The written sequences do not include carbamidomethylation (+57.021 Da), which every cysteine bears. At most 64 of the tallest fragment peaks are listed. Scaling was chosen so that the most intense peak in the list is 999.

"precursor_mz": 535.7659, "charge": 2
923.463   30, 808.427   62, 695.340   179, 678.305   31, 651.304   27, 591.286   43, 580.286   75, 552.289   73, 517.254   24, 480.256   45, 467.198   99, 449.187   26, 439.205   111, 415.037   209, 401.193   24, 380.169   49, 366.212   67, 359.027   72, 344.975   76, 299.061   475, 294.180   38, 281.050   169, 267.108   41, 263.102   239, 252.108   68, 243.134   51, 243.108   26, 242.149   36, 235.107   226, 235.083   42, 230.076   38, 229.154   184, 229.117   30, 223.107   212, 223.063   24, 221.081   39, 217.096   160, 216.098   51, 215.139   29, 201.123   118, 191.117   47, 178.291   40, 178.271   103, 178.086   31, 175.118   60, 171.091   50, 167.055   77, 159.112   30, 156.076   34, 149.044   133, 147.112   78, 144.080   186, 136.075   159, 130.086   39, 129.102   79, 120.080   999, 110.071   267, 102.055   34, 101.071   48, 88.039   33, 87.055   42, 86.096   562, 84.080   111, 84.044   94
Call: FDLSQNHPL
Chance of being right: 0.99
Molecular formula: C48H71N13O15 | Mass error: -1.9 ppm | Backbone bonds with an ion: 6 of 8 | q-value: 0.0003 | Termini: one end was not made by the enzyme | Stretches of unproven order: S4-Q5, P8-L9
Fragment matches:
923.463   30 "y(8)", 808.427   62 "y(7)", 695.340   179 "y(6)", 678.305   31 "?", 651.304   27 "?", 591.286   43 "b(5)", 580.286   75 "?", 552.289   73 "?", 517.254   24 "?", 480.256   45 "y(4)", 467.198   99 "SQNH internal", 449.187   26 "?", 439.205   111 "?", 415.037   209 "?", 401.193   24 "?", 380.169   49 "QNH internal", 366.212   67 "y(3)", 359.027   72 "?", 344.975   76 "?", 299.061   475 "?", 294.180   38 "?", 281.050   169 "?", 267.108   41 "?", 263.102   239 "b(2)", 252.108   68 "NH internal", 243.134   51 "?", 243.108   26 "QN internal", 242.149   36 "?", 235.107   226 "a(2)", 235.083   42 "?", 230.076   38 "?", 229.154   184 "y(2)", 229.117   30 "DL internal", 223.107   212 "?", 223.063   24 "?", 221.081   39 "?", 217.096   160 "?", 216.098   51 "SQ internal", 215.139   29 "?", 201.123   118 "LS internal", 191.117   47 "?", 178.291   40 "?", 178.271   103 "?", 178.086   31 "?", 175.118   60 "?", 171.091   50 "?", 167.055   77 "?", 159.112   30 "?", 156.076   34 "?", 149.044   133 "?", 147.112   78 "?", 144.080   186 "?", 136.075   159 "?", 130.086   39 "?", 129.102   79 "?", 120.080   999 "F immonium", 110.071   267 "H immonium", 102.055   34 "?", 101.071   48 "Q immonium", 88.039   33 "D immonium", 87.055   42 "N immonium", 86.096   562 "L/I immonium", 84.080   111 "?", 84.044   94 "Q-NH3 immonium"

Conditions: Taxonomy: Homo sapiens. Recorded for this sample: material: conditioned medium; strain: leader subpopulation. The proteins had been digested by trypsin. Recorded with HCD fragmentation (instrument: Thermo Orbitrap Fusion Lumos Tribrid).